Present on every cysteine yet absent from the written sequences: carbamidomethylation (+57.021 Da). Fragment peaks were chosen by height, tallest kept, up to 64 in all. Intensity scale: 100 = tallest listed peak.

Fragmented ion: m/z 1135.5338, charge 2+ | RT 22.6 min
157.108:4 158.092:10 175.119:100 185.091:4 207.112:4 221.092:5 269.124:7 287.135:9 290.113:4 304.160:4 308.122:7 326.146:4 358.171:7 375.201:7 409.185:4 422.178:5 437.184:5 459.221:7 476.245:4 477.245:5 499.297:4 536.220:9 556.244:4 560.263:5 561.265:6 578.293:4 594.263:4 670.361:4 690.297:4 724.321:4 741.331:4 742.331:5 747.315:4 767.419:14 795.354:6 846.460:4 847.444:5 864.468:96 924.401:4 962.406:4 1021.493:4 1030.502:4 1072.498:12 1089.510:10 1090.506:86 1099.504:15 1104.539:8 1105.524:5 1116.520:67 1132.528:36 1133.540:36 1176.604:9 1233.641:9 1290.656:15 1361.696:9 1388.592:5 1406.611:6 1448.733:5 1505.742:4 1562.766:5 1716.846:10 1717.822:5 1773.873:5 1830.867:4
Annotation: {"y(1)": 175.119, "y(10)": 864.468, "y(15)": 1290.656, "y(9)": 767.419, "y(21)": 1716.846, "y(1)-NH3": 158.092, "y(14)": 1233.641, "y(16)": 1361.696, "y(13)": 1176.604, "b(9)-H2O": 536.220, "int. GGGP": 269.124, "b(20)": 1406.611, "y(19)": 1562.766, "y(22)": 1773.873, "y(10)-NH3": 847.444, "y(17)": 1448.733, "b(7)-H2O": 422.178, "b(20)-H2O": 1388.592, "b(15)-H2O": 962.406, "y(8)": 670.361, "y(18)": 1505.742, "y(5)": 499.297, "y(1)-H2O": 157.108, "b(11)-H2O": 690.297, "b(5)": 326.146, "int. PS": 185.091, "y(26)^2+": 1021.493, "y(23)": 1830.867, "b(12)-H2O": 747.315}
Possible identities:
  GGGGPGGGGPGGGSAGGPSQPPGGGGPGIR [99%]
Modified residues: none; Precursor mass error: -2.4 ppm; Intensity explained: 48%; Bonds covered: 17 of 29; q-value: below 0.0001

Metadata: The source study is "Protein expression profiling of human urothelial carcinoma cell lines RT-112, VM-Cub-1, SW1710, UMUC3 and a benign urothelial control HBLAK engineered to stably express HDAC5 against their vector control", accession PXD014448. The sample comes from Homo sapiens. Experimental condition: strain: RT-112; material: cultured cells; genotype: empty vector control; health: urothelial carcinoma; medium: DMEM GlutaMAX with 10% fetal calf serum. The protease here was trypsin. MS2 spectra: HCD, acquired on Q Exactive.